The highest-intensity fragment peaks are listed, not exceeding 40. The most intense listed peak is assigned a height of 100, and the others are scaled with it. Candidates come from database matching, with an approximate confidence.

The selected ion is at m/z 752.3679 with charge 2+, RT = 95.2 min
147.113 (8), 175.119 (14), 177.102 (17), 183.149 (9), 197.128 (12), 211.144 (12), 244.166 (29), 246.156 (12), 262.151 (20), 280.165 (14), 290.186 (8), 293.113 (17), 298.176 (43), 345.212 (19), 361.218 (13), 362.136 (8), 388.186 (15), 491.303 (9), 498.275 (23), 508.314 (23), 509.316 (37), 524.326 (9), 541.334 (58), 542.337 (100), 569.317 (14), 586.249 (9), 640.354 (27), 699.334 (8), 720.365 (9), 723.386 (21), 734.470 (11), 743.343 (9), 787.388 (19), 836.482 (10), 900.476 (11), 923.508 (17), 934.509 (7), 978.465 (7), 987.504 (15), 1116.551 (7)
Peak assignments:
mz,ion
175.119,y1
197.128,a2
262.151,y2
361.218,y3
388.186,b3
498.275,y4
569.317,y5
586.249,b5-H2O
640.354,y6
699.334,b6-H2O
720.365,p-CH4SO 2+
723.386,y7-CH4SO
787.388,y7
900.476,y8
923.508,y9-CH4SO
987.504,y9
1116.551,y10
Proposed sequence: (pyro)-QLYESLM(ox)AAHVSR
Assignment confidence: near certain, 99%
Precursor error: +1.7 ppm
Matched intensity: 35%

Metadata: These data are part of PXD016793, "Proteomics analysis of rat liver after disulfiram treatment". The sample was obtained from Rattus norvegicus. The sample: strain: Sprague-Dawley; material: liver; treatment: disulfiram; dose: 100 mg/kg body weight; medium: standard diet; time: 12 weeks. The enzyme used for digestion was trypsin. Fragmentation by HCD; spectra measured on Q Exactive.